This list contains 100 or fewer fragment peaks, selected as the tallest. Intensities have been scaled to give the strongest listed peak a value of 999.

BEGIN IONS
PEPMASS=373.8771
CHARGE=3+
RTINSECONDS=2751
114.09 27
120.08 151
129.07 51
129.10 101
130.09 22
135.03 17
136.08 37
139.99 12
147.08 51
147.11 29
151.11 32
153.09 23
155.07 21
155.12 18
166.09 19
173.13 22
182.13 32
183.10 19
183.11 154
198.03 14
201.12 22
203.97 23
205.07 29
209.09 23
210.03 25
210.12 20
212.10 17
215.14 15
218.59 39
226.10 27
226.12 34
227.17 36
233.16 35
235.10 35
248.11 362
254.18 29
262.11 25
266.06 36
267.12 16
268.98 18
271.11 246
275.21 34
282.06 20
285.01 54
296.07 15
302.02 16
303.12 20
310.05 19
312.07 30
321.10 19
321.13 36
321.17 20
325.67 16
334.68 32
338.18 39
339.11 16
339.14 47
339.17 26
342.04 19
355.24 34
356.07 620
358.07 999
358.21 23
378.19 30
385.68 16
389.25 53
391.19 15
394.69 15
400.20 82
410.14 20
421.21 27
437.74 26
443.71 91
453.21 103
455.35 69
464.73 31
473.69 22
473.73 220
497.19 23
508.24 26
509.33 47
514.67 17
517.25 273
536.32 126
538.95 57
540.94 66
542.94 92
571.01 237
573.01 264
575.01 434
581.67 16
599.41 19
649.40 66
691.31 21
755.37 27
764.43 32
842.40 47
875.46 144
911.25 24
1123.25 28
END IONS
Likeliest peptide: QVQDLFNKK 0.90
Mods: none
Molecular formula: C50H82N14O15
Error: +0.9 ppm
Share of listed intensity explained: 14%
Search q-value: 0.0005
Protein match: General transcription factor II-I repeat domain-containing protein 1 (GTF2IRD1, Q9UHL9)
Protein positions: 708-716
Neutral mass: 1118.609 Da
Assignments: 120.08 imm. F, 875.46 y7-NH3+, 536.32 y4+, 453.21 b4-H2O+, 129.10 y1-H2O+, 649.40 y5+, 389.25 y3+, 338.18 b3-H2O+, 275.21 y2+, 764.43 y6+, 147.11 y1+, 339.17 b3-NH3+, 437.74 y7-H2O++, 130.09 y1-NH3+, 210.12 b2-H2O+

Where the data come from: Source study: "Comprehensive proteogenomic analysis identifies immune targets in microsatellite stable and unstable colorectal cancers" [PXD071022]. The biological material was derived from Homo sapiens. Recorded for this sample: material: primary tumor tissue (colon); clinical group: gastrointestinal stromal tumor; extract: HLA class I peptides (W6/32 immunoprecipitation). Digestion: none; peptides measured without protease treatment. Mass spectrometer: Orbitrap Ascend.